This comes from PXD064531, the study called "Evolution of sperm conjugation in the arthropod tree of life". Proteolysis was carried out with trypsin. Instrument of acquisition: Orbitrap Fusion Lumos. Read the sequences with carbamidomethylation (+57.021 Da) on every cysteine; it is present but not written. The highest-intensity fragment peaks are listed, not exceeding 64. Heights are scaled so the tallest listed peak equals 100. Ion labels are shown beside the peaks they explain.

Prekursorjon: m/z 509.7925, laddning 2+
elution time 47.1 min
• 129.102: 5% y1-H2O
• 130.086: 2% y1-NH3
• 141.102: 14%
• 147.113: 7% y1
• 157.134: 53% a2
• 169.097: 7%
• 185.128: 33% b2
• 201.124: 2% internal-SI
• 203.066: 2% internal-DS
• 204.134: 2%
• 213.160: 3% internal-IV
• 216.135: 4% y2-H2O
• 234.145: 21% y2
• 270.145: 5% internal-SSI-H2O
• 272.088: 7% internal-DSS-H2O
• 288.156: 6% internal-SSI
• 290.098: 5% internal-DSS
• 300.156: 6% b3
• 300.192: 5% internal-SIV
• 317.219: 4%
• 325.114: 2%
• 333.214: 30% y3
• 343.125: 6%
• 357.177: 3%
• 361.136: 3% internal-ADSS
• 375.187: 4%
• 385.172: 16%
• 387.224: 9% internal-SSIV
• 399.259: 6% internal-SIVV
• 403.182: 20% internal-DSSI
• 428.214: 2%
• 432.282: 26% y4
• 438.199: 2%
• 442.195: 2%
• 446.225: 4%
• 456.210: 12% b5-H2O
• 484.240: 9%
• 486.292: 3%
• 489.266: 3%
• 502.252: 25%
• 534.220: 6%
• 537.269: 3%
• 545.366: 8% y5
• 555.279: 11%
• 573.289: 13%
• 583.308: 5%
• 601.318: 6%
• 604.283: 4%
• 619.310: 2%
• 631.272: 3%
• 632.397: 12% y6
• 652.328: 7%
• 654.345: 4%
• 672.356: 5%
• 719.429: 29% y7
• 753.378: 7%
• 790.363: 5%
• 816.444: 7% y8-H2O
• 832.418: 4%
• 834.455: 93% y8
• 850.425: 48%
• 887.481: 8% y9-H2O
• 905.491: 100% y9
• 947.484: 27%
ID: IADSSIVVSK [high]
PTMs: none; Share of listed intensity explained: 66%; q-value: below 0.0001; Observed mass: 1017.570 Da; Order taken from the database: none
Looks chimeric with: APPTYGDLGK, charge 2, m/z 509.76; its peaks: 169.097: b2, 204.134: y2, 317.219: y3, 489.266: y5, 652.328: y6, 753.378: y7, 850.425: y8, 947.484: y9